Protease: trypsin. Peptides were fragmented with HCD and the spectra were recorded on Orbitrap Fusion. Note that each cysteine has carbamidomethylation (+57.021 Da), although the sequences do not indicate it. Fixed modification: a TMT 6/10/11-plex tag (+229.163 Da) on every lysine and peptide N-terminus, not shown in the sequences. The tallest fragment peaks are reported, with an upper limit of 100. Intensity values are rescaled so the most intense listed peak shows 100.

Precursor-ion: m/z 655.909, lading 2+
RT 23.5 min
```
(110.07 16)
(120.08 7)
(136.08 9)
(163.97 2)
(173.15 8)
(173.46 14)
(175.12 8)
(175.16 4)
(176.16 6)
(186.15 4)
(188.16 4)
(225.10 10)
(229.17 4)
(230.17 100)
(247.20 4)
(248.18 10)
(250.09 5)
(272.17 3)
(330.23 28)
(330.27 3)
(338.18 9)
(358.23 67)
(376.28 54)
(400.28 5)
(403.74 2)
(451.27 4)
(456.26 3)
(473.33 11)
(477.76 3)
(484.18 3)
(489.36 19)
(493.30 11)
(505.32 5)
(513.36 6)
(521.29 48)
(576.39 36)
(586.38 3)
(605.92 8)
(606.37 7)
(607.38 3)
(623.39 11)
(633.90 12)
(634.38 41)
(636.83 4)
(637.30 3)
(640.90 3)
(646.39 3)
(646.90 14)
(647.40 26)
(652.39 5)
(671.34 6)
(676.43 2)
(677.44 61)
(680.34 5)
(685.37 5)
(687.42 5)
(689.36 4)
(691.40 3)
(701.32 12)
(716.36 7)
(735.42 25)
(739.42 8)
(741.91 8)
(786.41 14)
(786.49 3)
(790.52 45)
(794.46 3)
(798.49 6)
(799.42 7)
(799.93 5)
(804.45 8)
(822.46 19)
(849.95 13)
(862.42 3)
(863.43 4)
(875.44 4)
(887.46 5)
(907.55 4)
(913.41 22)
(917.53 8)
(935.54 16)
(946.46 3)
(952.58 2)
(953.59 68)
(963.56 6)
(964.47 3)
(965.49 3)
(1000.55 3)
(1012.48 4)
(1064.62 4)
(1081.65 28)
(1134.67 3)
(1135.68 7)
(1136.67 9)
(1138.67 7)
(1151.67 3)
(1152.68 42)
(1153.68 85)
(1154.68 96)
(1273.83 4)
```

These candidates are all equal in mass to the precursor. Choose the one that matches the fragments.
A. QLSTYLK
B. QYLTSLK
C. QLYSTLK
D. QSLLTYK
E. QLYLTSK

Select B (QYLTSLK). Matching the b and y ions to the spectrum gives 6 for A, 12 for B, 8 for C, 4 for D and 6 for E.

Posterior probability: 99%
Fragment ions: 136.08 Y immonium, 230.17 tag ion, 330.23 a1, 358.23 b1, 376.28 y1, 489.36 y2, 493.30 a2, 521.29 b2, 576.39 y3, 634.38 b3, 646.90 parent-18(2+), 647.40 parent-17(2+), 677.44 y4, 735.42 b4, 790.52 y5, 794.46 a5, 804.45 b5-18, 822.46 b5, 907.55 a6, 917.53 b6-18, 935.54 b6, 953.59 y6